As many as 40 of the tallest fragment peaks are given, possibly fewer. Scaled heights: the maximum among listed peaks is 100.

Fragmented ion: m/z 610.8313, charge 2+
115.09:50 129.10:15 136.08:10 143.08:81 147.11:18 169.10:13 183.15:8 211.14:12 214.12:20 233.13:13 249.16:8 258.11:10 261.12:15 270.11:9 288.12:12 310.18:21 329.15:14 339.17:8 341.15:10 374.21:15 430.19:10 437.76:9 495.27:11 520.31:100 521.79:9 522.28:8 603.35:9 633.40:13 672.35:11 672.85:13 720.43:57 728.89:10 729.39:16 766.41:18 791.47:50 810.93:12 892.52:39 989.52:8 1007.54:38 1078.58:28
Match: AAADTASLPLYK
Certainty: high, 99%
Modified residues: none | Error: +2.6 ppm | Intensity explained: 79% | Bonds covered: 9 of 11 | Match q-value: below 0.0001 | Protein: Enolase (eno, Q6M075) | Position in protein: 123-134 | Protein's organism: Methanococcus maripaludis
Fragment assignments: 115.09 -> a2; 129.10 -> y1-H2O; 136.08 -> immonium Y; 143.08 -> b2; 147.11 -> y1; 183.15 -> internal LP-CO; 211.14 -> internal LP; 214.12 -> b3; 258.11 -> internal AAD; 270.11 -> internal ADT-H2O; 288.12 -> internal ADT; 310.18 -> y2; 329.15 -> b4; 374.21 -> internal PLY; 430.19 -> b5; 437.76 -> y8-H2O^2+; 495.27 -> y9-H2O^2+; 520.31 -> y4; 633.40 -> y5; 720.43 -> y6; 791.47 -> y7; 892.52 -> y8; 989.52 -> y9-H2O; 1007.54 -> y9; 1078.58 -> y10

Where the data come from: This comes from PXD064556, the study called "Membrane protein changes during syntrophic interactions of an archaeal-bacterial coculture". Species in the dataset: Nitratidesulfovibrio vulgaris str. Hildenborough and Methanococcus maripaludis S2. Sample conditions: treatment: monoculture; material: whole cells; medium: CCMA medium, anaerobic, 37 °C; time: stationary phase. Digestion enzyme: trypsin. Fragmentation: HCD; instrument: Orbitrap Exploris 480.